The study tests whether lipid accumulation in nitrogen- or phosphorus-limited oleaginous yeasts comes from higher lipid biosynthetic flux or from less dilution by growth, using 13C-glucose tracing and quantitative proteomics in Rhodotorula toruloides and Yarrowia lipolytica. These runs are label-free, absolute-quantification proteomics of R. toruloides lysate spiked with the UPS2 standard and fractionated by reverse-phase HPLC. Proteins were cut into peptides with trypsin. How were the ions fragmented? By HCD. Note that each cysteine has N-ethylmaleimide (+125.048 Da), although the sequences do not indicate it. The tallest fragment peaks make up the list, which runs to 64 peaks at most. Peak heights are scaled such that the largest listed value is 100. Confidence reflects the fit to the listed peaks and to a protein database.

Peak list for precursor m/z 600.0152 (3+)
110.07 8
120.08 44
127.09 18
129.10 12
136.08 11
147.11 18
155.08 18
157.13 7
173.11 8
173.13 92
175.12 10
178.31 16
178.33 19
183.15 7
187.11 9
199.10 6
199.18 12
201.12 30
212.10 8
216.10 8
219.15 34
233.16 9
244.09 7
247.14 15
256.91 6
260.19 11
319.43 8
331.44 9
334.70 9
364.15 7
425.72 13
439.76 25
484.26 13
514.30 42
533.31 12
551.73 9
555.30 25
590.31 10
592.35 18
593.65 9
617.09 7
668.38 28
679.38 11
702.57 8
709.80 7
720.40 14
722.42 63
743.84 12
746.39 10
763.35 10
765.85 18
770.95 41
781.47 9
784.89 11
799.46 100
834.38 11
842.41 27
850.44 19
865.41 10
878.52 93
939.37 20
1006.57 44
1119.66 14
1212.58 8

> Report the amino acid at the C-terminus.
Arginine, i.e. R.

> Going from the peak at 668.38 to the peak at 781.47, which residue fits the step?
A residue mass of 113.08, that of leucine or isoleucine (L/I), matches the observed gap of 113.09.

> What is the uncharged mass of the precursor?
It is 1797.024 Da, since (m/z − 1.00728) × 3 gives that value.

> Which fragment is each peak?
y1 +R at 175.12, y4 +AHT at 484.26, y5 +A at 555.30, y6 +L at 668.38, y6++ at 334.70, y7 +L at 781.47, y8 +P at 878.52, y8++ at 439.76, y9 +Q at 1006.57, y10 +I at 1119.66, y13++ +PNL at 722.42, y14++ +P at 770.95, y14+++ at 514.30, y15++ +G at 799.46, y15+++ at 533.31, b2 +TV at 201.12, b7 at 679.38, a2 at 173.13, GP-CO internal at 127.09, GP internal at 155.08, PN internal at 212.10, Imm-H at 110.07

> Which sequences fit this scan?
TVGPPNLIQPLLAAHTR (very high, 99%)